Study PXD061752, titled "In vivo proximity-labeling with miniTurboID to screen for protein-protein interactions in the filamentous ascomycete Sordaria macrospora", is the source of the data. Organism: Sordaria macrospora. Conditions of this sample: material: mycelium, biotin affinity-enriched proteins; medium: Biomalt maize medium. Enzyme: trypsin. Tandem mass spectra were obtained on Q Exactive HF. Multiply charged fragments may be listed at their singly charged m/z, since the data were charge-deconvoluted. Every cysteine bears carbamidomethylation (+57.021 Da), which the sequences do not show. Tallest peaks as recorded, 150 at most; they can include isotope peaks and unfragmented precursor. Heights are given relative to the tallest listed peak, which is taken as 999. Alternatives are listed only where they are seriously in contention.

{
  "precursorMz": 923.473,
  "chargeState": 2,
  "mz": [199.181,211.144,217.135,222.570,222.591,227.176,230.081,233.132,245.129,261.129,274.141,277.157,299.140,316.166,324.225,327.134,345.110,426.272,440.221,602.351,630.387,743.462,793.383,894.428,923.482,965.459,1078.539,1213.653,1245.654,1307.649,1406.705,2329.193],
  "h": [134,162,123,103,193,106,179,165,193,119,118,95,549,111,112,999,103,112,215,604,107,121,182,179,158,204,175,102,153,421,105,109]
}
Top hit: YYIVTQLATGGELFDR
Match confidence: probable
Other candidates: none
Modifications: none
Chemical formula: C85H128N20O26
Calculated mass: 1844.9309 Da
Bonds covered: 7 of 15
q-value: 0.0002
Protein match: calcium/calmodulin-dependent protein kinase (SMACR_04619, A0A8S9A796)
Protein positions: 92-107
Protein's organism: Sordaria macrospora
Residues the ladder does not order: T5-Q6, G10-R16
Fragment ions:
  793.383 y7+
  894.428 y8+
  965.459 y9+
  1078.539 y10+
  1307.649 y12+
  1406.705 y13+
  327.134 b2+
  440.221 b3+
  299.140 a2+